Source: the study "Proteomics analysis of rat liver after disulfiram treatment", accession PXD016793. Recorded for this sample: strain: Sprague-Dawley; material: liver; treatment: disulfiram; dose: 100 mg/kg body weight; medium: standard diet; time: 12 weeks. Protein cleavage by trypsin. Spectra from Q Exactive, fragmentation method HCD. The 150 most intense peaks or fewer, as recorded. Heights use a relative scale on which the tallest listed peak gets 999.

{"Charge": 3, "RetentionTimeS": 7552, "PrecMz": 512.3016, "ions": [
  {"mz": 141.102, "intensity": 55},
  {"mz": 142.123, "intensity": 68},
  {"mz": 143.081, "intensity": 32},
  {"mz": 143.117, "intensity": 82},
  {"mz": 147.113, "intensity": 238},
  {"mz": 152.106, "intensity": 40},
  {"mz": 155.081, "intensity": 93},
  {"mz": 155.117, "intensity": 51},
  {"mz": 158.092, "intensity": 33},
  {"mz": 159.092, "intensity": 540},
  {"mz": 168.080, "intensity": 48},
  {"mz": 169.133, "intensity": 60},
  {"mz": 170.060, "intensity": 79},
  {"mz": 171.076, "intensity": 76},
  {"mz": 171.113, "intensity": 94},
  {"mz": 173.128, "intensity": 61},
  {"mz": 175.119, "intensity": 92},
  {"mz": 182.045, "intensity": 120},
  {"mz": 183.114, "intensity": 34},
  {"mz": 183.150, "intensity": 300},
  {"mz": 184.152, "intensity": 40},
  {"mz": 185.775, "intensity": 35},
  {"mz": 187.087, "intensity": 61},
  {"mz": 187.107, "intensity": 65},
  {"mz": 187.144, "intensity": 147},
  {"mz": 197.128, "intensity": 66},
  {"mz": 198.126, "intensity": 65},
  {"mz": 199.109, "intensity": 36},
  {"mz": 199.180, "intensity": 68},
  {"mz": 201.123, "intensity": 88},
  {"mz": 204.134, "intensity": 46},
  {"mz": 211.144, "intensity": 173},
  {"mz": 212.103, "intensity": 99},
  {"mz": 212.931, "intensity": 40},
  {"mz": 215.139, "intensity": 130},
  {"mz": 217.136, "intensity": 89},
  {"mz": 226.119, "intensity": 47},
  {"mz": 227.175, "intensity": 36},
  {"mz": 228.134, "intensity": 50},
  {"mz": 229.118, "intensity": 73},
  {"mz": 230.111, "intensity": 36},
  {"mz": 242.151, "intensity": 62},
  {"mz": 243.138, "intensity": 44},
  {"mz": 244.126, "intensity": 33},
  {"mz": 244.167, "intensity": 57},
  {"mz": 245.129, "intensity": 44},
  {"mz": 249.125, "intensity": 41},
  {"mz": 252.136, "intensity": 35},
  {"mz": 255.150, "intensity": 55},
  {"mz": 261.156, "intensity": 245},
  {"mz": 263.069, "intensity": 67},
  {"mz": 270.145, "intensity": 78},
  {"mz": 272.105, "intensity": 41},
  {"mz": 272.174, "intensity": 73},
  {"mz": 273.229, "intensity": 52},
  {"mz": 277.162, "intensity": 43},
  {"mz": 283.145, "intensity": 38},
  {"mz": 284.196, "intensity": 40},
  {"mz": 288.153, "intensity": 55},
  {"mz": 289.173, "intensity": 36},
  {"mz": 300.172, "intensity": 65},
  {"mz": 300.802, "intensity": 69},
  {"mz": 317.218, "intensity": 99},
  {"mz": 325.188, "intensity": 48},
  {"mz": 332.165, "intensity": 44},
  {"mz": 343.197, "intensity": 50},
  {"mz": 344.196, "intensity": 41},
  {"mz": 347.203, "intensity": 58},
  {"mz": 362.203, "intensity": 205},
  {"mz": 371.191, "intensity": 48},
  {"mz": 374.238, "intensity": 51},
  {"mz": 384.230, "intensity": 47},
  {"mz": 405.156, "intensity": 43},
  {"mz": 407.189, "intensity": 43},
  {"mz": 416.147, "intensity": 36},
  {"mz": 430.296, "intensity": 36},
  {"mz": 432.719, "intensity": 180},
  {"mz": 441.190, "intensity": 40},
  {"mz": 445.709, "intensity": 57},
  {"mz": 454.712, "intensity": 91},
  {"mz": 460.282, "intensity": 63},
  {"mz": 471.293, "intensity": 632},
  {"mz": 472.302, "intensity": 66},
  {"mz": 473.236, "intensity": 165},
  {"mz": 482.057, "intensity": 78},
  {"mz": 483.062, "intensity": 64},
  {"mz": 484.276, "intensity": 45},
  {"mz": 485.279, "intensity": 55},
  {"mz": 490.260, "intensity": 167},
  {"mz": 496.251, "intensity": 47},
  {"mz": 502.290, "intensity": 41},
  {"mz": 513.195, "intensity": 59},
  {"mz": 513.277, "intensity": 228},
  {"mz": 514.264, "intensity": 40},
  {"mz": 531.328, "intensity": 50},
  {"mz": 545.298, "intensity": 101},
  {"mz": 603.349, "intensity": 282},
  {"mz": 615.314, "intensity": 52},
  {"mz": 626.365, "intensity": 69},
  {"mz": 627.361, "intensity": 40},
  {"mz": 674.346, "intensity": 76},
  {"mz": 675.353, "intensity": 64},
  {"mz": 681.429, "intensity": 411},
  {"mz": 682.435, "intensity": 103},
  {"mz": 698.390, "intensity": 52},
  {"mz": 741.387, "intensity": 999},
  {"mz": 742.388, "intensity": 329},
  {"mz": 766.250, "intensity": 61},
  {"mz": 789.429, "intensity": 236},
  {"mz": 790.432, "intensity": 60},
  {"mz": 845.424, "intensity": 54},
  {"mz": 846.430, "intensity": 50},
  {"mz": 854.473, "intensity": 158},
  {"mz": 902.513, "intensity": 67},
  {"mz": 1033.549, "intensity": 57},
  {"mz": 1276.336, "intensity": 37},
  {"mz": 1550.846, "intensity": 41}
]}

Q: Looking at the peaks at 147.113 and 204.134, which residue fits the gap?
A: The two peaks differ by 57.021; this matches glycine (G), residue mass 57.021.

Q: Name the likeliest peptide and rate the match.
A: NRIEIDIPLPLGGK [98%]

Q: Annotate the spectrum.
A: 147.11 y1, 187.11 y2-NH3, 204.13 y2, 228.13 int. LGG, 244.13 y3-NH3, 261.16 y3, 325.19 int. PLGG, 374.24 y4, 384.23 b3, 471.29 y5, 496.25 b4-NH3, 626.37 b5, 681.43 y7, 682.44 y7 M+1, 741.39 b6, 742.39 b6 M+1, 854.47 b7
Probable second peptide in the scan: LTSTVMLWLQTNK (3+, m/z 512.28): 215.14 b2, 362.20 y3, 490.26 y4, 502.29 b5, 603.35 y5, 789.43 y6, 902.51 y7, 1033.55 y8